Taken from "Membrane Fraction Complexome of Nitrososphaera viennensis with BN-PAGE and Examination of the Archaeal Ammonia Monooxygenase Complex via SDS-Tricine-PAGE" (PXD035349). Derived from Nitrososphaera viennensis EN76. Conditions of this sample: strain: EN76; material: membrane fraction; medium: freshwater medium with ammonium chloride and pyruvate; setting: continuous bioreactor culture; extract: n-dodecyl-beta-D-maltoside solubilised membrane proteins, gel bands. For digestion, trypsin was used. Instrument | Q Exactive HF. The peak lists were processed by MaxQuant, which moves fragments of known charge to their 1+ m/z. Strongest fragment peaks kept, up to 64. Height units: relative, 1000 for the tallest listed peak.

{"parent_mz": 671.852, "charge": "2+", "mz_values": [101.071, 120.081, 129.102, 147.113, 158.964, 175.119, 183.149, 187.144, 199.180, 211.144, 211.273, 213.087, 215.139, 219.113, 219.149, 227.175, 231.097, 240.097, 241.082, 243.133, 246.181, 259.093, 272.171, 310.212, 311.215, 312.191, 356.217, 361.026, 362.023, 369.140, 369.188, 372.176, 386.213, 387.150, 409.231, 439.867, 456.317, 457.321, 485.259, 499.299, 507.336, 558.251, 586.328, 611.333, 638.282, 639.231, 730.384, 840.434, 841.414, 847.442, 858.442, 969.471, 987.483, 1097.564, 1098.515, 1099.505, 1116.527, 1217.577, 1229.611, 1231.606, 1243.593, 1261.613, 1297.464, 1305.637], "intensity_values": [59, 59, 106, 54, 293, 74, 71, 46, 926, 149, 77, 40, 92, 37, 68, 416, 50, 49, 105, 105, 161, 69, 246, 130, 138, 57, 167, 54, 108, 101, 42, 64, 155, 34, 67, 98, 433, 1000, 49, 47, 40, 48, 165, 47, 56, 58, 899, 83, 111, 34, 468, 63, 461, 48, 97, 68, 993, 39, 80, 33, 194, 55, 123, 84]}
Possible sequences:
1. IIEEQGSSLNPR [99%]
Modifications: none | Elemental formula: C56H95N17O21 | Monoisotopic mass: 1341.6888 Da | Cleavages seen: 10 of 11 | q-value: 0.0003 | From protein: Multifunctional fusion protein (rpoA, A0A060HJ87) | Residues: 942-953 | Residues the ladder does not order: G6-S7
Marked peaks:
- 175.119: y1
- 272.171: y2
- 386.213: y3
- 499.299: y4
- 586.328: y5
- 730.384: y7
- 858.442: y8
- 987.483: y9
- 1116.527: y10
- 1229.611: y11
- 227.175: b2
- 356.217: b3
- 485.259: b4
- 369.188: y3-NH3
- 840.434: y8-H2O
- 841.414: y8-NH3
- 969.471: y9-H2O
- 1098.515: y10-H2O
- 1099.505: y10-NH3
- 199.180: a2
- 215.139: int IE-CO
- 231.097: int EE-CO
- 241.082: int EE-H2O
- 243.133: int IE
- 259.093: int EE
- 369.140: int EEQ-H2O
- 372.176: int IEE
- 387.150: int EEQ
- 101.071: immonium Q